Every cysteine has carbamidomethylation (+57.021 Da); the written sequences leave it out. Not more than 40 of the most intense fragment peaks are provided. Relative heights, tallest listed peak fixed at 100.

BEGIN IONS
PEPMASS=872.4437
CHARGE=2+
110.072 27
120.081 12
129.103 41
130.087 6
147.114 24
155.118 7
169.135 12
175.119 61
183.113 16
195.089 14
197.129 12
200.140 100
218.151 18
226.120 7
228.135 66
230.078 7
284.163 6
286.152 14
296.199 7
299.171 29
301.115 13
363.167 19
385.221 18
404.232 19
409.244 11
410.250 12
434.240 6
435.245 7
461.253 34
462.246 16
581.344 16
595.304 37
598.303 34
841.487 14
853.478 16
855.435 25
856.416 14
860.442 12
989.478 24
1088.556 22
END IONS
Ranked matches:
1) NLANDKVEYVHGWAK (prob. 99%)
Mods: none | Formula: C79H118N22O23 | Mass error: -0.7 ppm | Bonds covered: 10 of 14 | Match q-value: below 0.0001 | Precursor neutral mass: 1742.873 Da
Marked peaks:
  200.140 a2
  228.135 b2
  129.103 y1-H2O
  461.253 y4
  598.303 y5
  299.171 b3
  110.072 imm H
  989.478 y8
  147.114 y1
  1088.556 y9
  404.232 y3
  218.151 y2
  195.089 HG internal
  301.115 AND internal
  860.442 y7
  230.078 ND internal
  130.087 y1-NH3

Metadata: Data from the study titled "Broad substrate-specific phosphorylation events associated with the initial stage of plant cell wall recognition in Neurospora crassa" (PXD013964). The sample was prepared from Neurospora crassa. Digestion protease: trypsin. Source instrument: Q Exactive.